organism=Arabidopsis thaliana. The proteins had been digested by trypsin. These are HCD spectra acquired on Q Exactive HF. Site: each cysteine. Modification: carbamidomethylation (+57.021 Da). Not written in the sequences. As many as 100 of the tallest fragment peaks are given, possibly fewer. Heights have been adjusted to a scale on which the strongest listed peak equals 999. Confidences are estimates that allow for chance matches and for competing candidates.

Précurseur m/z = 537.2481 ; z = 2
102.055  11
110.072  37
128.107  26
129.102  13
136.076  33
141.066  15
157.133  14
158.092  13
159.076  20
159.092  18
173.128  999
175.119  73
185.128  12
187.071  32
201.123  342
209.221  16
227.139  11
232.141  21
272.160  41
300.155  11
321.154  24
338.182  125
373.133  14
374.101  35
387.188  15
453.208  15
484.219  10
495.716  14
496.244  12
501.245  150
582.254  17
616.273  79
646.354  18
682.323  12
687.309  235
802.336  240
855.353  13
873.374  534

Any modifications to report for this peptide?
No, none.

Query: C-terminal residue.
Residue: arginine (R).

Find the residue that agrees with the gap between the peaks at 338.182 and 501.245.
Delta = 163.063; match: tyrosine (Y) (residue mass 163.063).

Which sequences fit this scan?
{"SLADADYYR": 0.99}

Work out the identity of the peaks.
175.119 [y1], 338.182 [y2], 501.245 [y3], 616.273 [y4], 687.309 [y5], 802.336 [y6], 873.374 [y7], 201.123 [b2], 272.160 [b3], 387.188 [b4], 158.092 [y1-NH3], 321.154 [y2-NH3], 484.219 [y3-NH3], 173.128 [a2], 157.133 [internal LA-CO], 159.076 [internal AD-CO], 185.128 [internal LA], 187.071 [internal AD], 300.155 [internal LAD], 373.133 [internal ADAD], 136.076 [immonium Y]

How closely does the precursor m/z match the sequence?
Referenced to the computed m/z of 537.2485, the error is -0.8 ppm.

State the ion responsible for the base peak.
You are looking at a2 at m/z 173.128, which corresponds to the first 2 residues (SL), charge 1+, minus CO.